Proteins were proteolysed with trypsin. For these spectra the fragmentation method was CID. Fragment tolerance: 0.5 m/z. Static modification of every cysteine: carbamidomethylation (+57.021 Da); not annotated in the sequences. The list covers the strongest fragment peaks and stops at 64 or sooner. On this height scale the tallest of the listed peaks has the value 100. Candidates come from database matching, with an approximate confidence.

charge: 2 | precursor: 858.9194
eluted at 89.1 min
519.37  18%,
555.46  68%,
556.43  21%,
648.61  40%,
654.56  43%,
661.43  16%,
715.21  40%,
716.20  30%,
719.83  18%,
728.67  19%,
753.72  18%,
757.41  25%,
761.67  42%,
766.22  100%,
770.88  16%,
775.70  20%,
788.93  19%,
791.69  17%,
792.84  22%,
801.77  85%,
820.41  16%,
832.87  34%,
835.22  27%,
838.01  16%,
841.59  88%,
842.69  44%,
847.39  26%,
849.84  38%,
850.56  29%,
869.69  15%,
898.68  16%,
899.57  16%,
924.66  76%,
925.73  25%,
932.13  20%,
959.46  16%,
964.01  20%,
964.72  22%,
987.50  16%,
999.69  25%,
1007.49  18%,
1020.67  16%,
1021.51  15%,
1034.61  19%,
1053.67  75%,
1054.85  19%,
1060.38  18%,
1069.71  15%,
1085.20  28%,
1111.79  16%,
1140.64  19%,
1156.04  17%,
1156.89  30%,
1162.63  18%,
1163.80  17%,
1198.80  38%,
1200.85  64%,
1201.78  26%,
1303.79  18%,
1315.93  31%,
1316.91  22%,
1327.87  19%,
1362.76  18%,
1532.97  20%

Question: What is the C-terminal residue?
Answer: Arginine, i.e. R.

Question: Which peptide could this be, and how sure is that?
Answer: LFEESNEDVVEIQR(+10), 99%

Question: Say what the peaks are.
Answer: 519.37 b4 | 555.46 y4 | 556.43 y4 iso1 | 654.56 y5 | 753.72 y6 | 849.84 prec-H2O++ | 964.72 b8 | 1111.79 y9 | 1162.63 b10 | 1163.80 b10 iso1 | 1198.80 y10 | 1327.87 y11 | 1532.97 b13

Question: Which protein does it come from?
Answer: Transcriptional regulator CtsR (ctsR, Q99W81), residues 15 to 28.